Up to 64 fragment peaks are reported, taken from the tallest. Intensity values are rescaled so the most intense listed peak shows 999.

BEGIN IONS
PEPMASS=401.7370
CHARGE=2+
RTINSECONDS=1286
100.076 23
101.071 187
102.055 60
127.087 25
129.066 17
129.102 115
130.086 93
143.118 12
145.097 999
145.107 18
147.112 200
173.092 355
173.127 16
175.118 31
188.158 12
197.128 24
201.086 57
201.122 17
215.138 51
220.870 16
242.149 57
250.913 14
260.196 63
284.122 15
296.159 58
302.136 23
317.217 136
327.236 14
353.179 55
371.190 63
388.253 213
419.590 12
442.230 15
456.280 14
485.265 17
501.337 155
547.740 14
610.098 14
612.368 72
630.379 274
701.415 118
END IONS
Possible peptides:
1) TAEIAGLK | possible, 50%
2) TAELAGLK | possible, 50%
Leucine and isoleucine cannot be told apart here.
Fragment matches (top candidate): 145.097 [a(2)] | 173.092 [b(2)] | 630.379 [y(6)] | 388.253 [y(4)] | 147.112 [y(1)] | 101.071 [int(AG-CO)] | 501.337 [y(5)] | 317.217 [y(3)] | 701.415 [y(7)] | 129.102 [y(1)-H2O] | 130.086 [y(1)-NH3] | 612.368 [y(6)-H2O] | 260.196 [y(2)] | 371.190 [int(EIAG)] | 102.055 [imm. E] | 242.149 [int(IAG)] | 201.086 [int(AE)] | 302.136 [b(3)] | 129.066 [int(AG)] | 284.122 [b(3)-H2O]

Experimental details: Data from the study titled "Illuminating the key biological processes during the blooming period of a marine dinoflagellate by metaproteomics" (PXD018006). Organism of origin: Prorocentrum donghaiense. Sample details: material: cells (field phytoplankton); setting: coastal sea, dinoflagellate bloom area; extract: tryptic peptides, high-pH reversed-phase fraction. The peptides result from digestion with trypsin. Measured on Q Exactive HF (HCD).